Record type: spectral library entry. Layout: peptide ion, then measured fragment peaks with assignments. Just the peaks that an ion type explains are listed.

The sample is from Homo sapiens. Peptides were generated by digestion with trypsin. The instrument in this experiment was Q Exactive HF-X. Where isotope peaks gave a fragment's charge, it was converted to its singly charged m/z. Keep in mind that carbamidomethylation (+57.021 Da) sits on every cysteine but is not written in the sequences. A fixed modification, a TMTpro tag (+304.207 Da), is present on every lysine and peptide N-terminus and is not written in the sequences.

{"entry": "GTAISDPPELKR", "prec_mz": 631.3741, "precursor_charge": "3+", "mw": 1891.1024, "msms": [[175.119, 8, "y1"], [227.103, 1, "int. PE"], [305.214, 2, "whole tag"], [362.236, 2, "b1"], [463.284, 4, "b2"], [465.291, 1, "y5-NH3++"], [513.325, 2, "y6-H2O++"], [534.322, 7, "b3"], [619.411, 2, "a4"], [647.406, 5, "b4"], [720.506, 2, "y3"], [734.439, 2, "b5"], [831.458, 2, "b6-H2O"], [849.465, 30, "b6"], [946.602, 8, "y5"], [1026.627, 5, "y6-NH3"], [1043.654, 100, "y6"]]}
Confidence: confident, 99%

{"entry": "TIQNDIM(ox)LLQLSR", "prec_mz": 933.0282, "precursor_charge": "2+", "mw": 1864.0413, "msms": [[175.119, 37, "y1"], [262.152, 11, "y2"], [305.214, 66, "whole tag"], [378.268, 9, "a1"], [406.263, 59, "b1"], [491.351, 9, "a2"], [503.295, 15, "y4"], [519.347, 28, "b2"], [616.379, 11, "y5"], [647.406, 18, "b3"], [729.461, 19, "y6"], [761.449, 9, "b4"], [812.500, 15, "y7-CH4SO"], [876.476, 73, "b5"], [925.584, 100, "y8-CH4SO"], [961.567, 23, "a6"], [989.563, 26, "b6"], [1040.607, 16, "y9-CH4SO"], [1072.597, 21, "b7-CH4SO"], [1154.655, 26, "y10-CH4SO"], [1282.715, 29, "y11-CH4SO"], [1346.709, 13, "y11"], [1395.795, 28, "y12-CH4SO"], [1865.044, 29, "prec"]]}
Confidence: confident, 99%

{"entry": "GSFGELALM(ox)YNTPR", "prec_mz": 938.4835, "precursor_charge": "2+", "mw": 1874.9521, "msms": [[136.076, 14, "imm. Y"], [158.093, 12, "y1-NH3"], [175.119, 56, "y1"], [255.145, 52, "y2-NH3"], [272.172, 64, "y2"], [305.214, 40, "whole tag"], [356.194, 36, "y3-NH3"], [362.236, 31, "b1"], [421.274, 13, "a2"], [449.269, 25, "b2"], [470.236, 19, "y4-NH3"], [568.344, 23, "a3"], [596.339, 13, "b3"], [650.327, 27, "y5"], [653.359, 13, "b4"], [733.363, 22, "y6-CH4SO"], [754.407, 14, "a5"], [782.402, 69, "b5"], [846.449, 15, "y7-CH4SO"], [895.487, 73, "b6"], [917.483, 20, "y8-CH4SO"], [966.523, 100, "b7"], [1030.567, 44, "y9-CH4SO"], [1079.609, 45, "b8"], [1162.645, 14, "b9-CH4SO"], [1216.635, 29, "y11-CH4SO"], [1363.703, 25, "y12-CH4SO"], [1450.736, 24, "y13-CH4SO"], [1875.970, 58, "prec"]]}
Confidence: confident, 99%